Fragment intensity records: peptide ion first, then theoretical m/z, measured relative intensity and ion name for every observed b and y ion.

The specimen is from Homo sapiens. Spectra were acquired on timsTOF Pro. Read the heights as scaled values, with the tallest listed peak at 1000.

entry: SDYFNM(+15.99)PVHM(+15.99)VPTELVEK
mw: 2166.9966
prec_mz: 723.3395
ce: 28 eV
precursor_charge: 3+
mz_array: [375.224, 488.308, 617.350, 725.810, 840.855, 897.397, 1011.453]
intensity_array: [444, 581, 564, 581, 460, 693, 1000]
ion: ["y3+", "y4+", "y5+", "b12++", "b14++", "b15++", "b17++"]

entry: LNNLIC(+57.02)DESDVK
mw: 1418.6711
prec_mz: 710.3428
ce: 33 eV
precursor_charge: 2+
mz_array: [342.177, 361.208, 455.261, 692.310, 728.376, 852.340, 965.424, 1078.509]
intensity_array: [1000, 563, 418, 321, 315, 406, 121, 358]
ion: ["b3+", "y3+", "b4+", "y6+", "b6+", "y7+", "y8+", "y9+"]

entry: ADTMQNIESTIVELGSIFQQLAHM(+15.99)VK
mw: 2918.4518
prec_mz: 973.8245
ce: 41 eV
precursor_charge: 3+
mz_array: [246.181, 288.119, 419.159, 421.731, 530.276, 547.218, 601.313, 615.837, 659.353, 661.261, 687.864, 714.397, 744.406, 774.345, 842.455, 858.461, 903.388, 915.003, 965.527, 970.514, 990.420, 1009.043, 1073.564, 1117.582, 1130.106, 1187.128, 1204.551, 1230.666, 1251.157, 1303.620, 1316.677, 1367.201, 1487.804]
intensity_array: [267, 1000, 206, 365, 215, 349, 169, 174, 171, 273, 195, 310, 180, 256, 141, 282, 269, 132, 228, 269, 184, 321, 878, 93, 239, 158, 100, 137, 297, 117, 89, 208, 171]
ion: ["y2+", "b3+", "b4+", "y7++", "y4+", "b5+", "y5+", "y10++", "y11++", "b6+", "y12++", "y6+", "y13++", "b7+", "y7+", "y15++", "b8+", "y16++", "y17++", "y8+", "b9+", "y18++", "y19++", "y9+", "y20++", "y21++", "b11+", "y10+", "y22++", "b12+", "y23++", "y24++", "y13+"]

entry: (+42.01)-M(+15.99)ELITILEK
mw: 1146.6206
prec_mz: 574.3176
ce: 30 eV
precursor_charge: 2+
mz_array: [319.096, 389.239, 432.180, 502.324, 545.264, 603.371, 716.455, 829.539, 958.582]
intensity_array: [402, 953, 827, 189, 402, 716, 1000, 882, 662]
ion: ["b2+", "y3+", "b3+", "y4+", "b4+", "y5+", "y6+", "y7+", "y8+"]

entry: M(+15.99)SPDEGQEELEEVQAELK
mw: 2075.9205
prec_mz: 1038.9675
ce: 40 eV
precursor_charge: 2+
mz_array: [260.197, 460.277, 576.197, 588.335, 687.404, 816.446, 890.320, 945.489, 1058.573, 1316.658]
intensity_array: [819, 298, 958, 106, 840, 798, 787, 1000, 787, 542]
ion: ["y2+", "y4+", "b5+", "y5+", "y6+", "y7+", "b8+", "y8+", "y9+", "y11+"]

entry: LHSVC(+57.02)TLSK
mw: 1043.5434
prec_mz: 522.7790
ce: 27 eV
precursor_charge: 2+
mz_array: [251.150, 338.182, 597.281, 608.307, 698.329, 707.376, 794.408, 811.413, 931.467]
intensity_array: [1000, 822, 225, 231, 367, 302, 485, 533, 373]
ion: ["b2+", "b3+", "b5+", "y5+", "b6+", "y6+", "y7+", "b7+", "y8+"]

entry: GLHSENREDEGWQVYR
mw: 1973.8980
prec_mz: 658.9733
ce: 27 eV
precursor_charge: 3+
mz_array: [308.172, 437.251, 565.309, 584.255, 612.766, 790.858, 808.410, 834.374, 937.453]
intensity_array: [964, 90, 964, 1000, 964, 685, 757, 712, 522]
ion: ["b3+", "y3+", "y4+", "b10++", "b11++", "y12++", "y6+", "y13++", "y7+"]

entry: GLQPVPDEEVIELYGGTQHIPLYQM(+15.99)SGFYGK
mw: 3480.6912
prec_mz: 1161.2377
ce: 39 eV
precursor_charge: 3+
mz_array: [299.171, 396.224, 495.293, 658.320]
intensity_array: [1000, 579, 943, 500]
ion: ["b3+", "b4+", "b5+", "y6+"]

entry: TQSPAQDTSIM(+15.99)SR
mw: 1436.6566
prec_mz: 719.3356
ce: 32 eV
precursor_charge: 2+
mz_array: [317.146, 522.270, 710.350, 1121.526, 1208.558]
intensity_array: [1000, 259, 768, 509, 581]
ion: ["b3+", "y4+", "y6+", "y10+", "y11+"]